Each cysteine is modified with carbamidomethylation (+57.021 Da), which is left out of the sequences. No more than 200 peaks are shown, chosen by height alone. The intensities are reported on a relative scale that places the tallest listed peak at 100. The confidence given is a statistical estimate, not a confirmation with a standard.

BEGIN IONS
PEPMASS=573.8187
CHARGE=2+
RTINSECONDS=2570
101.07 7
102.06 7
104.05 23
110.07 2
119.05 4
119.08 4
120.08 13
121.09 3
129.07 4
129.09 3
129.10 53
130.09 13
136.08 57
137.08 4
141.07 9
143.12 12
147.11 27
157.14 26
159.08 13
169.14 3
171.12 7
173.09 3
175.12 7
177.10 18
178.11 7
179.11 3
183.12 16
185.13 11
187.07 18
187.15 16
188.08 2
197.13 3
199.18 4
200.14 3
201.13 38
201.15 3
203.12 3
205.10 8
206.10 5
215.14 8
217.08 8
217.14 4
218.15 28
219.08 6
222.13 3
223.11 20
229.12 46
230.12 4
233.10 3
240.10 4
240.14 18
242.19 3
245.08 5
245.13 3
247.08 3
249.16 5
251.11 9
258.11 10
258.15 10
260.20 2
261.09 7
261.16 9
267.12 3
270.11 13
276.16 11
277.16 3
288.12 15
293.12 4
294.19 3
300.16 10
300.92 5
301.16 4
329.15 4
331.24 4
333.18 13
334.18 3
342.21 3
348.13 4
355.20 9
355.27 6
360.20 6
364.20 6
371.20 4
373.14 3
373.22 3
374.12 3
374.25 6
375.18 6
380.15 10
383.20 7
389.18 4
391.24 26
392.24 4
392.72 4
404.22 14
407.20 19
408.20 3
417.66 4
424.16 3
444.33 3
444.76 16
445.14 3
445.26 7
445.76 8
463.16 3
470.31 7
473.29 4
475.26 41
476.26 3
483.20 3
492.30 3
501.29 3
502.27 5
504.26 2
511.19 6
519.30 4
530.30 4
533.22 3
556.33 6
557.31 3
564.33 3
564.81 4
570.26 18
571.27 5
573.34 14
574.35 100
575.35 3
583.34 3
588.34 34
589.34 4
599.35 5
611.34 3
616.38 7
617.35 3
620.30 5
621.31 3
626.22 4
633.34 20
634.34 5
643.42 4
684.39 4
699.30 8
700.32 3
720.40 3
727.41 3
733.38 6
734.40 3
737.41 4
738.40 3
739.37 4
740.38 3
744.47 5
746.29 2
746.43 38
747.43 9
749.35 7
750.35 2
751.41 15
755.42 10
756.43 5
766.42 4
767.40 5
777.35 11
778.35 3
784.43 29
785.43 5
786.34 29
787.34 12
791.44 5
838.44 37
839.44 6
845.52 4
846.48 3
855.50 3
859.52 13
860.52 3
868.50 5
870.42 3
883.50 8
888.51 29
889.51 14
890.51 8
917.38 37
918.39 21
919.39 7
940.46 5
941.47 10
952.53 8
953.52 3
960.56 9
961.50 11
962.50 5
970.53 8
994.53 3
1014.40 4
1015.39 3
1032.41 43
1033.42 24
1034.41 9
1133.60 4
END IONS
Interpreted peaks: 147.11 is y1; 294.19 is y2; 391.24 is y3; 519.30 is y4; 633.34 is y5; 746.43 is y6; 859.52 is y7; 960.56 is y8; 187.07 is b2; 288.12 is b3; 129.10 is y1-H2O; 130.09 is y1-NH3; 501.29 is y4-H2O; 502.27 is y4-NH3; 270.11 is b3-H2O; 383.20 is b4-H2O; 739.37 is b7-NH3; 159.08 is a2; 564.81 is precursor-H2O²⁺; 101.07 is immonium Q; 102.06 is immonium E; 120.08 is immonium F; 121.09 is immonium F M+1; 188.08 is b2 M+1; 392.24 is y3 M+1; 634.34 is y5 M+1; 747.43 is y6 M+1; 860.52 is y7 M+1
Best candidate: GETLINQPFK (prob. 99%)
Modified residues: none | Chemical formula: C52H83N13O16 | Monoisotopic mass: 1145.6081 Da | Share of listed intensity explained: 18% | Bonds covered: 8 of 9 | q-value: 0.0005 | From protein: Diaminopimelate epimerase (dapF, A0A2R8A198) | Taxon: Carnobacterium divergens | Stretches of unproven order: G1-E2
Probably co-isolated: IDMSEYMEK, 2+, precursor 573.25. Ions: 229.12 is b2; 276.16 is y2; 407.20 is y3; 570.26 is y4; 786.34 is y6; 917.38 is y7; 1032.41 is y8

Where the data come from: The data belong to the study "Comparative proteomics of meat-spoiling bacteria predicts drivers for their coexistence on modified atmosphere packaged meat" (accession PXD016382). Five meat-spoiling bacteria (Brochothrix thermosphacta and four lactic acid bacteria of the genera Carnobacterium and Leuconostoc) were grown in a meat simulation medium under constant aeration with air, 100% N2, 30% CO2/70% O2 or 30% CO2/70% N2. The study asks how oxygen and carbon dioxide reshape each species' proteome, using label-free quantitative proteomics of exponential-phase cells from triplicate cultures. Sample details: material: bacterial cells; medium: meat simulation medium; time: exponential growth phase. The digestion used trypsin. MS/MS on Q Exactive HF-X, fragmentation by HCD.